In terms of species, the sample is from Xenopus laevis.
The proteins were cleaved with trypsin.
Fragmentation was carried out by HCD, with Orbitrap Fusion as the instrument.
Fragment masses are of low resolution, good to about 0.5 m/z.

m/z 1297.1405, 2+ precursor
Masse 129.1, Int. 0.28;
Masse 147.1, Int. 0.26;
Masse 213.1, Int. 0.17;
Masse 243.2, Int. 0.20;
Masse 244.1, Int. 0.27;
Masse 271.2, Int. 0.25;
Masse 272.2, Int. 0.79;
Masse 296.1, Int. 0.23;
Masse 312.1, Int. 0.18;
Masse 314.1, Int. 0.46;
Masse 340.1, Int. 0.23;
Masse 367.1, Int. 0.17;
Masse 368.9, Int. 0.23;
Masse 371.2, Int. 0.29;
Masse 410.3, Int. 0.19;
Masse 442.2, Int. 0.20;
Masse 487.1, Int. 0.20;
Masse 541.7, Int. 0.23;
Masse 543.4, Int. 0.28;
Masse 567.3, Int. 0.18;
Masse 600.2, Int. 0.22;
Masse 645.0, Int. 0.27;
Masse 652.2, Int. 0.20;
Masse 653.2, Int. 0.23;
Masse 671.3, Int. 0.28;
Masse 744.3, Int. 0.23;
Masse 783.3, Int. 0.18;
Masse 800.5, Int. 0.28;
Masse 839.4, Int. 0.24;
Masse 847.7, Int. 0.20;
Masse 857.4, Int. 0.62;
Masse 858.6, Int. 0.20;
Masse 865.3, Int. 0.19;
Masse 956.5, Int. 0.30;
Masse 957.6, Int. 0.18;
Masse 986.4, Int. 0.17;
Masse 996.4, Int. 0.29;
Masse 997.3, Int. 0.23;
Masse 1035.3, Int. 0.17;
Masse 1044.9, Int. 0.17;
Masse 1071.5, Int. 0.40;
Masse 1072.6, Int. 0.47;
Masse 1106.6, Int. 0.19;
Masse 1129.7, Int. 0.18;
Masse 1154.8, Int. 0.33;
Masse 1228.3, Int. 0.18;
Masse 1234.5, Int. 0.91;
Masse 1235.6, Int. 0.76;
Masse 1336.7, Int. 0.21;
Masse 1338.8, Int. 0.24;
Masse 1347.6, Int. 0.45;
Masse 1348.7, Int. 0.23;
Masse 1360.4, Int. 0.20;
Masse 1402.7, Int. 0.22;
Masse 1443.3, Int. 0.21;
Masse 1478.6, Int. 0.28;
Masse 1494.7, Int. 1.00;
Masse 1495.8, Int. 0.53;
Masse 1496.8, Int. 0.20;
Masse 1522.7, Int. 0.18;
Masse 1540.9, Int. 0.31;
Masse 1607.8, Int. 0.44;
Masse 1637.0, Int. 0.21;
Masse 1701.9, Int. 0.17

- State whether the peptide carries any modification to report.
  None to report.

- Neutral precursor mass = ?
  (m/z − 1.00728) × 2 = 2592.266 Da.

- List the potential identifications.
  EIAVGNSEGEIFIYDVGEQTAVPR
Confidence: 0.99
Alternatives: none found

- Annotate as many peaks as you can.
  b2 243.2, y2 272.2, b3-18 296.1, b3 314.1, y3 371.2, y4 442.2, y5 543.4, b6-17 567.3, b7-18 653.2, b7 or y6 671.3, b8-17 783.3, y7 or b8 800.5, b9-18 or y8-18 839.4, y8 or b9 857.4, y9 956.5, y9 13C 957.6, b10 986.4, y10 1071.5, y11 1234.5, y11 13C 1235.6, y12 1347.6, y12 13C 1348.7, y13 1494.7, y13 13C 1495.8, b14 1522.7, y14 1607.8

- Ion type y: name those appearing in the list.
  y2, y3, y4, y5, y9, y10, y11, y12, y13 and y14.

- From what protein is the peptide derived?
  Cytoplasmic dynein 1 intermediate chain 2 (dync1i2.L, A0A1L8EW87), residues 601 to 624 (not unique: other genes encoding it, 2).